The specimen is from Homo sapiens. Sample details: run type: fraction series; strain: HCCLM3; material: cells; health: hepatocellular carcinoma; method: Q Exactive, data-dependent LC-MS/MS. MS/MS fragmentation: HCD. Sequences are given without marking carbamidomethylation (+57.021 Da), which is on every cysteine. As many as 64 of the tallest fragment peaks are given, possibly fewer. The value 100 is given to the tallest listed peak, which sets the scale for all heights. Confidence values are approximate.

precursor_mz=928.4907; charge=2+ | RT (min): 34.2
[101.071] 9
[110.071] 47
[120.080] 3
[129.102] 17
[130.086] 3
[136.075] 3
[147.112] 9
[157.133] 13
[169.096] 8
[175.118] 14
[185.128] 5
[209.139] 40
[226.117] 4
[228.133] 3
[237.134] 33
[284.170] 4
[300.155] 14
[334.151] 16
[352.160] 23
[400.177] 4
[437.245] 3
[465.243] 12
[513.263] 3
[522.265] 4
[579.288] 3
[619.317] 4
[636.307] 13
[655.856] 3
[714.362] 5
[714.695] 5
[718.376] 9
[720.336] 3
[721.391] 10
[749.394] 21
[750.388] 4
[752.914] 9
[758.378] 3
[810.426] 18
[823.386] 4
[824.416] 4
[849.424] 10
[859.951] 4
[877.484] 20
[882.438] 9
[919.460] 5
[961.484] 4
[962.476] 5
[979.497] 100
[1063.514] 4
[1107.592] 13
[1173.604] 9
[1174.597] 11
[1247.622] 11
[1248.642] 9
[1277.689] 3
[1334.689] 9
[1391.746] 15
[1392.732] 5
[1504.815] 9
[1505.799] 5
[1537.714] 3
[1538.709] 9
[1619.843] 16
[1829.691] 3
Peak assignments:
mz,ion
175.118,y_1
882.438,y_7
979.497,y_8
1107.592,y_9
1277.689,y_11
1391.746,y_13
1504.815,y_14
752.914,y_14(2+)
1619.843,y_15
810.426,y_15(2+)
859.951,y_16(2+)
237.134,b_2
352.160,b_3
465.243,b_4
522.265,b_5
579.288,b_6
636.307,b_7
749.394,b_8
877.484,b_9
962.476,y_8-NH3
334.151,b_3-H2O
209.139,a_2
228.133,int(VQ)
101.071,immonium Q
110.071,immonium H
136.075,immonium Y
Best match: HVDLGGGLKPPGYYVQR
Assignment confidence: confident, 99%
Precursor mass error: -3.9 ppm; Share of listed intensity explained: 66%; Neutral mass: 1854.967 Da